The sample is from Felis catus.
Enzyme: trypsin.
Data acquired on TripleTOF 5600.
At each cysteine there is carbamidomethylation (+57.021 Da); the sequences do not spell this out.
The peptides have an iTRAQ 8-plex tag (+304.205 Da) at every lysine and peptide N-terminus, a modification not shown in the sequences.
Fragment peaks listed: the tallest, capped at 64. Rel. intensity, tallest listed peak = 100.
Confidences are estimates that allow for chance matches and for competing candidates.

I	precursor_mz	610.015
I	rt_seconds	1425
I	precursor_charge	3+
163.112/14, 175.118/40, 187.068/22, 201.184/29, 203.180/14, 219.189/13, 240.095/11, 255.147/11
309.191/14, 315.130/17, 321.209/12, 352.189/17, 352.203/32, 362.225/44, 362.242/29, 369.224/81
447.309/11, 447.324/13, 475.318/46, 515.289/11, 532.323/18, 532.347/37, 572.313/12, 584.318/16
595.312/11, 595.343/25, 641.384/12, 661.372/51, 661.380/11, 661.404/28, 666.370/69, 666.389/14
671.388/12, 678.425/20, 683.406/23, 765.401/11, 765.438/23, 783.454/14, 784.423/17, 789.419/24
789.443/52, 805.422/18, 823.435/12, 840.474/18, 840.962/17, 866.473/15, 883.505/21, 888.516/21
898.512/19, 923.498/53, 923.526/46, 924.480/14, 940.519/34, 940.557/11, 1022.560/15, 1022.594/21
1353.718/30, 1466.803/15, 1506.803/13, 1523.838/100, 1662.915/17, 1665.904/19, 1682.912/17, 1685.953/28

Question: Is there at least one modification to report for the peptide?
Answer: The answer is no.

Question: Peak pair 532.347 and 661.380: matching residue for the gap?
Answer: Gap 129.033: glutamate (E), residue mass 129.043.

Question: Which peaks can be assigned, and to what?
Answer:
369.224: y3
666.370: y6-NH3
923.498: y9-NH3
789.443: b5
475.318: b2
175.118: y1
532.347: b3
940.519: y9
352.203: y3-NH3
1353.718: y13
765.438: y7-NH3
683.406: y6
888.516: b6
883.505: y8
315.130: internal-GEQ
1022.560: y10-NH3
866.473: y8-NH3
1466.803: y14
447.324: a2
661.380: b4
255.147: y2-NH3

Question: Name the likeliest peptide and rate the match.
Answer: GLGEQVGTVASRPPR (very strong)

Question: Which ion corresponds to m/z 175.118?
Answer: The peak at m/z 175.118 comes from y1, that is, the last residue (R), charge 1+.

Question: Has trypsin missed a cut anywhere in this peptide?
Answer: Zero missed sites.

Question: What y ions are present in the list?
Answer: y1, y3, y6, y8, y9, y13 and y14.